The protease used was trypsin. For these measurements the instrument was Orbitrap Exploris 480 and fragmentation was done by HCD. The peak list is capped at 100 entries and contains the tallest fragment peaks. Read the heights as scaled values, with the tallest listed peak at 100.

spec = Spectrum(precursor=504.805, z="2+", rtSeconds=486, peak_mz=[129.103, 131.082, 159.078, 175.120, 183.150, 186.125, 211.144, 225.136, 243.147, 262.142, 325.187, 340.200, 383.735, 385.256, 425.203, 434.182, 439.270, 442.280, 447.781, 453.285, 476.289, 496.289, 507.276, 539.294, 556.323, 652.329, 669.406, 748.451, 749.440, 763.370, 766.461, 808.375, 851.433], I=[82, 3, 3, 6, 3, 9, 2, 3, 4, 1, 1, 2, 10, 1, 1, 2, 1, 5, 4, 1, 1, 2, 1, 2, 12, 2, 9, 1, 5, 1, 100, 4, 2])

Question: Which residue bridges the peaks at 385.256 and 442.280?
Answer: Peak-to-peak difference 57.024; matches glycine (G), residue mass 57.021.

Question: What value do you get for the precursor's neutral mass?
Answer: 1007.595 Da, where the mass equals 2 times (m/z − 1.00728).

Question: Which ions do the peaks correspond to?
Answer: 175.120 = y(1), 385.256 = y(3), 442.280 = y(4), 556.323 = y(5), 669.406 = y(6), 766.461 = y(7), 383.735 = y(7)^2, 447.781 = y(8)^2, 476.289 = y(9)^2, 243.147 = b(3), 340.200 = b(4), 453.285 = b(5), 539.294 = y(5)-17, 749.440 = y(7)-17, 439.270 = y(8)-17^2, 225.136 = b(3)-18, 496.289 = parent-17^2, 183.150 = int. PL-28, 186.125 = int. GK, 211.144 = int. PL, 325.187 = int. PLN

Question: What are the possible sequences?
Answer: GGKPLNGPIR
Estimated probability: 0.99